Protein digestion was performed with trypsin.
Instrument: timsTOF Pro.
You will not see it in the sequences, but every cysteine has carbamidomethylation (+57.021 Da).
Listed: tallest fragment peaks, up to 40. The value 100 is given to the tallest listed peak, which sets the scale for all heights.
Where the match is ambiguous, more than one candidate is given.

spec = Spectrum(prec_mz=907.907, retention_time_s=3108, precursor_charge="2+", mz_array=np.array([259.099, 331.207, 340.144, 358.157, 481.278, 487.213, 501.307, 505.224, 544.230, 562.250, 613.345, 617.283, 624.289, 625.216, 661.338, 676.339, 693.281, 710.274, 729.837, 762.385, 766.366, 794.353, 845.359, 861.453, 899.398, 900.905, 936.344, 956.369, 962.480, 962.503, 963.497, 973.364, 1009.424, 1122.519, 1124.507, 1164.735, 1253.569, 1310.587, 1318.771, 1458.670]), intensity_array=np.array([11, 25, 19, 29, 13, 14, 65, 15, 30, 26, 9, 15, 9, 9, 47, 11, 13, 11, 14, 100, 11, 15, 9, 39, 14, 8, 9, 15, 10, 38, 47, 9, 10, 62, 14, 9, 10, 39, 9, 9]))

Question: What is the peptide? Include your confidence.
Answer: EVEFGMCTVTCGIGVR (confidence 0.99)

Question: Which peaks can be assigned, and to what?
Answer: y3 331.207 | b3-H2O 340.144 | b3 358.157 | b4-H2O 487.213 | y5 501.307 | b4 505.224 | b5-H2O 544.230 | b5 562.250 | y6 661.338 | b6 693.281 | y7 762.385 | y8 861.453 | precursor-NH3^2+ 899.398 | b8-H2O 936.344 | y9 962.503 | y10 1122.519 | y11 1253.569 | y12 1310.587

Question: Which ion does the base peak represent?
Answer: At m/z 762.385: y7, corresponding to the last 7 residues (TCGIGVR), charge 1+.